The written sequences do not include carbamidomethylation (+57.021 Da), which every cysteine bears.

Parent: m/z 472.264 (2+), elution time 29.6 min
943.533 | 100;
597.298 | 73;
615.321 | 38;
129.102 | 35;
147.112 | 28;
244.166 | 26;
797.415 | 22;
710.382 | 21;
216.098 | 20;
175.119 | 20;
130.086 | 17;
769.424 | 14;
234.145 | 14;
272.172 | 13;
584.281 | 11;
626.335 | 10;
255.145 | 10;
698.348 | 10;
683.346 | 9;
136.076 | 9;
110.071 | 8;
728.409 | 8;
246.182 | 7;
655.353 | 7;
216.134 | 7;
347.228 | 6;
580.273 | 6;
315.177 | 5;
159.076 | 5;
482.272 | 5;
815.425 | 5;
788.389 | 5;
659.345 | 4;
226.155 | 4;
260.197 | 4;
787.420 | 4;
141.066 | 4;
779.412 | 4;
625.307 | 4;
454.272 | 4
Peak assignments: {"y_1-H2O": 129.102, "y_1-NH3": 130.086, "y_1": 147.112, "y_2-H2O": 216.134, "y_2": 234.145, "y_3": 347.228, "b_4": 482.272, "b_5-NH3": 580.273, "b_5": 597.298, "b_6": 710.382, "a_7": 769.424, "y_7": 787.420, "b_7": 797.415}
Interpretation: RPVEDLSK (prob. 99%)
Modified residues: none; Elemental formula: C40H70N12O14; Share of listed intensity explained: 41%; Bond coverage: 5 of 7; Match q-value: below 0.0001; Order not fixed by the main ion series: P2-E4

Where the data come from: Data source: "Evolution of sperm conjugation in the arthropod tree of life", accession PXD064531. Sample conditions: organism: Cuerna striata; material: spermatostyles (pooled from several males); extract: SDS-PAGE gel slice, in-gel tryptic digest; fraction: gel slice 2. Digestion: trypsin. Note that the instrument was Orbitrap Fusion Lumos.